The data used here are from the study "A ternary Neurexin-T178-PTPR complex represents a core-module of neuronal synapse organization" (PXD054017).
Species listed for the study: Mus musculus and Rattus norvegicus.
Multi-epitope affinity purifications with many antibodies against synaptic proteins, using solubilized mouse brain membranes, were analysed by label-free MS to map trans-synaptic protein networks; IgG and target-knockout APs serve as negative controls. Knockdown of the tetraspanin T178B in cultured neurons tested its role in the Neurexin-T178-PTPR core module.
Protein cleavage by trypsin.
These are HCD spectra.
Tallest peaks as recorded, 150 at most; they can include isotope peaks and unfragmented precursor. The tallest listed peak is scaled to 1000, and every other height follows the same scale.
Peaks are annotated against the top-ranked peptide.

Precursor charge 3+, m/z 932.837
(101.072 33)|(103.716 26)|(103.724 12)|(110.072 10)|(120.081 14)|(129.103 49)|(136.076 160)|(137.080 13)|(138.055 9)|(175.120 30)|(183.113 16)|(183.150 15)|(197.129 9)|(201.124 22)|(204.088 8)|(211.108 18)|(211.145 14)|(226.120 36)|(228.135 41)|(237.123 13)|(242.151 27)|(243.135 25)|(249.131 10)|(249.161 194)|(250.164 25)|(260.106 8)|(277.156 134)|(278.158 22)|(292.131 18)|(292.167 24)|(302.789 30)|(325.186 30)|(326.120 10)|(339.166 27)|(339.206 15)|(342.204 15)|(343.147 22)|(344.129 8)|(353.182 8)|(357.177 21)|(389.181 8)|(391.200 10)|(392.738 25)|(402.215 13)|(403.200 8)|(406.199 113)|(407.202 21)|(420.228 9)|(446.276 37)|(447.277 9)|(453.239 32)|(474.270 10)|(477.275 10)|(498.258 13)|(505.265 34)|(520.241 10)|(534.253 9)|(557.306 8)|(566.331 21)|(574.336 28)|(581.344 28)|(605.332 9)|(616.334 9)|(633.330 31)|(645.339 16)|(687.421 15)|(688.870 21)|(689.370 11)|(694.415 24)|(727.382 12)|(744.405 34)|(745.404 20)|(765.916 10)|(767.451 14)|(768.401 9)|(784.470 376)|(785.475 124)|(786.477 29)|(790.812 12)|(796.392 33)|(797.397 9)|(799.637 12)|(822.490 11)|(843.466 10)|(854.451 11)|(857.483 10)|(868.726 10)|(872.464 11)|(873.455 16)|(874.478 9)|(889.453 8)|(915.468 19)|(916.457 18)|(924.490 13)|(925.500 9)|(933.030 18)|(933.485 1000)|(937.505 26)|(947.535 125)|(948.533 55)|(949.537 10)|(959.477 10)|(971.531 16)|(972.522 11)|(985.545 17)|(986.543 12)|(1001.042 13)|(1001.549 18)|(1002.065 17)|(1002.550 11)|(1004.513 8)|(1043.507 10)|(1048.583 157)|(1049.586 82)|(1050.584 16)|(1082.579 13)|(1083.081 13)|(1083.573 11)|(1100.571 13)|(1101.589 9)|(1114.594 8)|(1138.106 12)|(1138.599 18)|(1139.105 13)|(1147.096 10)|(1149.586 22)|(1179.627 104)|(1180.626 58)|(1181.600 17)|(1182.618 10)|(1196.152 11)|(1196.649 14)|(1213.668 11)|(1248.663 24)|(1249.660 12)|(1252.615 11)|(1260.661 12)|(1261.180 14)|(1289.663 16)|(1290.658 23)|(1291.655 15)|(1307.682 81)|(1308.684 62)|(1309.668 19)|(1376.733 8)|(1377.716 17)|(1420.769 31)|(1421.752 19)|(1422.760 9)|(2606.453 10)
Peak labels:
175.120	y1
446.276	y4
574.336	y5
687.421	y6
784.470	y7
392.738	y7 2+
947.535	y8
474.270	y8 2+
1048.583	y9
1179.627	y10
1307.682	y11
1420.769	y12
1001.042	y17 2+
1082.579	y18 2+
1196.152	y20 2+
1260.661	y21 2+
277.156	b2
406.199	b3
505.265	b4
633.330	b5
796.392	b6
924.490	b7
1149.586	b9
1248.663	b10
1376.733	b11
688.870	b11 2+
1261.180	b21 2+
557.306	y5-NH3
767.451	y7-NH3
1289.663	y11-H2O
1290.658	y11-NH3
645.339	y11-H2O 2+
765.916	y13-H2O 2+
1138.106	y19-NH3 2+
1004.513	b8-NH3
616.334	b10-NH3 2+
249.161	a2
477.275	a4
605.332	a5
768.401	a6
183.150	internal-PL-CO
211.145	internal-PL
226.120	internal-PQ
228.135	internal-VQ
242.151	internal-QI
243.135	internal-LE
260.106	internal-QM
292.131	internal-QY
292.167	internal-YK
325.186	internal-PQV
339.166	internal-EVQ-H2O
339.206	internal-PLQ
342.204	internal-LEV
357.177	internal-EVQ
391.200	internal-VQY
420.228	internal-QYK
520.241	internal-EVQY
566.331	internal-PQVQI
101.072	Imm-Q
136.076	Imm-Y
137.080	Imm-Y 13C
250.164	a2 13C
278.158	b2 13C
407.202	b3 13C
447.277	y4 13C
689.370	b11 2+ 13C
785.475	y7 13C
786.477	y7 13C2
797.397	b6 13C
925.500	b7 13C
948.533	y8 13C
949.537	y8 13C2
1001.549	y17 2+ 13C
1049.586	y9 13C
1050.584	y9 13C2
1083.081	y18 2+ 13C
1083.573	y18 2+ 13C2
1138.599	y19-NH3 2+ 13C
1139.105	y19-NH3 2+ 13C2
1180.626	y10 13C
1196.649	y20 2+ 13C
1249.660	b10 13C
1291.655	y11-NH3 13C
1308.684	y11 13C
Top hit: YLEVQYKPQVQIQMTYPLQGLTR
Match probability: 99%
Modifications: none
Formula: C128H202N32O36S
Matched intensity: 61%
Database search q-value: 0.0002
Protein: Cell adhesion molecule 1 (Cadm1, Q6AYP5)
Protein positions: 239-261
Measured neutral mass: 2795.489 Da
Residues the ladder does not order: Y1-L2, P8-Q9, G20-L21